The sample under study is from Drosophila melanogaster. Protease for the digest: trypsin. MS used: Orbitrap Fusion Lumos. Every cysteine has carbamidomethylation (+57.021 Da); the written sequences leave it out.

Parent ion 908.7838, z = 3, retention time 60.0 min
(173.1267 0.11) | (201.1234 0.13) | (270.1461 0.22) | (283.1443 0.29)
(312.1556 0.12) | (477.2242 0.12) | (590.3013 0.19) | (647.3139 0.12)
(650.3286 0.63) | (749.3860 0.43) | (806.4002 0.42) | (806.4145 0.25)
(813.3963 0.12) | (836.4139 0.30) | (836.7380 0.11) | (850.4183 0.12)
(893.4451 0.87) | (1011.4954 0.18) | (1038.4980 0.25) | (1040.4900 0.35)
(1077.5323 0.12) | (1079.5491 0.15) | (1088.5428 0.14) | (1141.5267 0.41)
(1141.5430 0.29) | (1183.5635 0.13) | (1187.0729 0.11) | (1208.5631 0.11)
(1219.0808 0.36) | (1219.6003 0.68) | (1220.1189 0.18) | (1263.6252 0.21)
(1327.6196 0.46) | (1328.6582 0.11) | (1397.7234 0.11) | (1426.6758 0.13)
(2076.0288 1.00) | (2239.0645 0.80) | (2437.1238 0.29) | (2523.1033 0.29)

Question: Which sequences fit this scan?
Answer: LSSPTYGDLNHLVSVTM(ox)SGVTTCLR [0.99]

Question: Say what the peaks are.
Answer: 2076.0288: y19; 893.4451: y8; 2239.0645: y20; 650.3286: y5; 1327.6196: y12; 749.3860: y6; 1141.5267: y10; 1219.0808: b23^2+; 1040.4900: y9; 2437.1238: b23; 806.4145: y7; 1038.4980: y19^2+; 270.1461: b3-18; 1263.6252: y12-64; 1079.5491: b21-18^2+; 1088.5428: b21^2+; 201.1234: b2; 1426.6758: y13; 1077.5323: y10-64; 1397.7234: b13; 173.1267: a2

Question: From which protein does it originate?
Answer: Tubulin beta chain (betaTub97EF, Q8MST5), residues 217 to 241.